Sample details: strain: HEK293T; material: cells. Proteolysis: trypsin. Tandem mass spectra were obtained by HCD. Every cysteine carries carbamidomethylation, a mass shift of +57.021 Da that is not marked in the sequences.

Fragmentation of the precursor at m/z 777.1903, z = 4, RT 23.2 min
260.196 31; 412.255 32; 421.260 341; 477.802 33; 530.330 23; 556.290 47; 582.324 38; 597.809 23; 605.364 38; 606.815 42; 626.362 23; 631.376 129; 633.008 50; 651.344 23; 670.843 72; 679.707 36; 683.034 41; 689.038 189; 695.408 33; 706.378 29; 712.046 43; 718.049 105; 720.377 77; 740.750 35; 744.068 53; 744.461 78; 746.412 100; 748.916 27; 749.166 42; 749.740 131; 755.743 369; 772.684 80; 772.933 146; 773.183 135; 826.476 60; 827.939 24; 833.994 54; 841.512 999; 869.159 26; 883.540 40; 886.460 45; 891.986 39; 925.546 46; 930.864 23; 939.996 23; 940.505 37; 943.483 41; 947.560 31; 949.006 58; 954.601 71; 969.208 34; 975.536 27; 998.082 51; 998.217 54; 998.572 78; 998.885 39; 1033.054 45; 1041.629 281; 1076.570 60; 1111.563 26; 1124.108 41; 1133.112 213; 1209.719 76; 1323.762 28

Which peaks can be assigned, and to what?
260.196 -> y2, 412.255 -> y8-H2O²⁺, 421.260 -> y8²⁺, 477.802 -> y9²⁺, 530.330 -> y5, 556.290 -> b11²⁺, 582.324 -> int. PLTQAA, 597.809 -> b12-H2O²⁺, 605.364 -> y12²⁺, 606.815 -> b12²⁺, 631.376 -> y6, 633.008 -> b18³⁺, 670.843 -> b13²⁺, 689.038 -> b20³⁺, 718.049 -> b21³⁺, 720.377 -> b14²⁺, 744.461 -> y7, 748.916 -> y29⁴⁺, 749.166 -> y29⁴⁺ 13C, 755.743 -> b22³⁺, 772.684 -> parent-H2O⁴⁺, 772.933 -> parent-NH3⁴⁺, 773.183 -> parent-NH3⁴⁺ 13C, 827.939 -> b16²⁺, 833.994 -> y16²⁺, 841.512 -> y8, 869.159 -> y25³⁺, 886.460 -> b8, 891.986 -> b17²⁺, 930.864 -> y27³⁺, 939.996 -> b18-H2O²⁺, 940.505 -> b18-NH3²⁺, 943.483 -> b9, 947.560 -> y18²⁺, 949.006 -> b18²⁺, 954.601 -> y9, 969.208 -> y28³⁺, 998.082 -> y19²⁺, 998.217 -> y29³⁺, 1033.054 -> b20²⁺, 1041.629 -> y10, 1076.570 -> b21²⁺, 1111.563 -> b11, 1124.108 -> b22-H2O²⁺, 1133.112 -> b22²⁺, 1209.719 -> y12, 1323.762 -> y13

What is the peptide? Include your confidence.
ISDGKKQEGPATQVSKKNPASLPLTQAALK, probability 0.99